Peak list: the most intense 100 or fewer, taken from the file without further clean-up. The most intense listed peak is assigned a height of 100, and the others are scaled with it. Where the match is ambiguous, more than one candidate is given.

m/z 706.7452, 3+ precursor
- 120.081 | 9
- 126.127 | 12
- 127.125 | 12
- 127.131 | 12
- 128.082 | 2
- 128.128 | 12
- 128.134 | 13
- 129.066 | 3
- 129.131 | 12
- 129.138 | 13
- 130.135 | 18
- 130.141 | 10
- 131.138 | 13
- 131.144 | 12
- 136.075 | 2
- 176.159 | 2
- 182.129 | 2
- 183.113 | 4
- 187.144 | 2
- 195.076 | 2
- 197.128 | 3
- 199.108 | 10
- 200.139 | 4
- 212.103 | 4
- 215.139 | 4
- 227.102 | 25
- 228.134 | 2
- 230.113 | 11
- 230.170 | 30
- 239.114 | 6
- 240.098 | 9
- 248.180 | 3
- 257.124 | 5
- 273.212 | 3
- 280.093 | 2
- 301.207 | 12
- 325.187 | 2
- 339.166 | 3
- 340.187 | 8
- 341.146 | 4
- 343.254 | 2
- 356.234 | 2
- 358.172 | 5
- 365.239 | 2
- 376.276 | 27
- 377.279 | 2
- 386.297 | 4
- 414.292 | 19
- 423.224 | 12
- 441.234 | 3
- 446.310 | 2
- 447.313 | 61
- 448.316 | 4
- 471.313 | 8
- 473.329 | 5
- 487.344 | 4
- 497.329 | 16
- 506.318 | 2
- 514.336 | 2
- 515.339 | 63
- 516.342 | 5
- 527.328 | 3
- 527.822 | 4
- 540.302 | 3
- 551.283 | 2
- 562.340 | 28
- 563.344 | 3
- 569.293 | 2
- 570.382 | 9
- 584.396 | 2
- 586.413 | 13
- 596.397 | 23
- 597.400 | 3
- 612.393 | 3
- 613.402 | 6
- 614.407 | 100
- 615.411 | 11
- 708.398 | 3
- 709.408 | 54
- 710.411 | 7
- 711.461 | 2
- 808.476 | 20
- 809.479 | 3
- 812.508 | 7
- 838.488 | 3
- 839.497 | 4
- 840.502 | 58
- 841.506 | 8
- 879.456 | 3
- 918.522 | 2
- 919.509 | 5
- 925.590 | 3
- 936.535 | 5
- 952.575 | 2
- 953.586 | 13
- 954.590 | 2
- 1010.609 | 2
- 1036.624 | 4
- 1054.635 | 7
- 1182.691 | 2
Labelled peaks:
376.276  y_1 +K(tmt)
447.313  y_2 +A
562.340  y_3 +D
709.408  y_4 +F
808.476  y_5 +V
936.535  y_6 +Q
301.207  b_1 +(tmt)-A
414.292  b_2 +L
515.339  b_3 +T
614.407  b_4 +V
711.461  b_5 +P
840.502  b_6 +E
953.586  b_7 +L
1054.635  b_8 +T
1182.691  b_9 +Q
918.522  y_6-18
919.509  y_6-17
497.329  b_3-18
596.397  b_4-18
1036.624  b_8-18
273.212  a_1
386.297  a_2
487.344  a_3
586.413  a_4
812.508  a_6
925.590  a_7
187.144  int(LT-28)
197.128  int(VP)
199.108  int(PE-28)
200.139  int(QV-28)
212.103  int(TQ-18)
215.139  int(LT)
227.102  int(PE)
228.134  int(QV)
230.113  int(TQ)
257.124  int(QQ)
340.187  int(PEL)
358.172  int(TQQ)
441.234  int(PELT)
569.293  int(PELTQ)
120.081  imm(F)
230.170  tag ion
126.127  tag reporter
127.125  tag reporter
127.131  tag reporter
128.128  tag reporter
128.134  tag reporter
129.131  tag reporter
129.138  tag reporter
130.135  tag reporter
130.141  tag reporter
131.138  tag reporter
131.144  tag reporter
377.279  y_1+i
448.316  y_2+i
516.342  b_3+i
563.344  y_3+i
597.400  b_4-18+i
615.411  b_4+i
710.411  y_4+i
809.479  y_5+i
841.506  b_6+i
954.590  b_7+i
Likeliest peptide: (tmt)-ALTVPELTQQVFDAK(tmt)
Estimated probability: 99%
Close rivals: none
Mods: a TMT 6/10/11-plex tag on the N-terminus and a TMT 6/10/11-plex tag on K15
Molecular formula: C91[13C]8H162N20[15N]2O28
Explained intensity: 87%
Cleavages seen: 14 of 14
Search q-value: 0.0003

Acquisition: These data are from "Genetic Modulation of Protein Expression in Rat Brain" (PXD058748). The sample analysed here came from Rattus norvegicus. The sample: material: whole brain. Cleaved with trypsin. Setup: Orbitrap Fusion, HCD.